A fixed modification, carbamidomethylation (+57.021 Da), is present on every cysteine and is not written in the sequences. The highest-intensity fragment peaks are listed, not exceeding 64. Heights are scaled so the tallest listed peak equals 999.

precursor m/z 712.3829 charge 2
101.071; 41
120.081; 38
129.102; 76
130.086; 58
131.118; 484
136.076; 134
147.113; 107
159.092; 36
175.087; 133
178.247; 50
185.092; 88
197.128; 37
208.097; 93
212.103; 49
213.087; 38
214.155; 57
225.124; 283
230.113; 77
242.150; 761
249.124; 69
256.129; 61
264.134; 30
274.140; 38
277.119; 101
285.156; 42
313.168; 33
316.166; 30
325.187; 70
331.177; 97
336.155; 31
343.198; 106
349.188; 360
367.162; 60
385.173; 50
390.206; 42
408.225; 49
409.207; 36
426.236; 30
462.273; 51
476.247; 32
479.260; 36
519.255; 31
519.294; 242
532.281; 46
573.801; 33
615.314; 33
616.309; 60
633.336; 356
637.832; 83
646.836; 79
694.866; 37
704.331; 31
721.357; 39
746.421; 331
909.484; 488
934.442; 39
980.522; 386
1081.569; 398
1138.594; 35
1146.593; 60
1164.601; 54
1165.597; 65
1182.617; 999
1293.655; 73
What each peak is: 147.113 (y1), 349.188 (y2), 462.273 (y3), 519.294 (y4), 633.336 (y5), 746.421 (y6), 909.484 (y7), 980.522 (y8), 1081.569 (y9), 1182.617 (y10), 242.150 (b2), 343.198 (b3), 129.102 (y1-H2O), 130.086 (y1-NH3), 331.177 (y2-H2O), 616.309 (y5-NH3), 532.281 (y9-H2O²⁺), 1164.601 (y10-H2O), 1165.597 (y10-NH3), 1293.655 (y11-NH3), 646.836 (y11-H2O²⁺), 225.124 (b2-NH3), 325.187 (b3-H2O), 426.236 (b4-H2O), 214.155 (a2), 212.103 (internal QT-H2O), 230.113 (internal QT), 256.129 (internal TTA-H2O), 274.140 (internal TTA), 285.156 (internal LNG), 316.166 (internal IW[Oxidation]), 336.155 (internal TAY), 101.071 (Q immonium), 136.076 (Y immonium), 159.092 (W immonium)
Interpretation: LQTTAYLNGIW[Oxidation]K (0.90)
Elemental formula: C66H102N16O19
Intensity explained: 76%
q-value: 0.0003
Source protein: Signal peptide peptidase SppA (sppA, A0AAJ3V9M8)

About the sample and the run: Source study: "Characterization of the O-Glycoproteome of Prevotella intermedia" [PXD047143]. Source species: Prevotella intermedia ATCC 25611 = DSM 20706. The sample: strain: ATCC 25611. For digestion, trypsin was used. Source instrument: Orbitrap Fusion Lumos.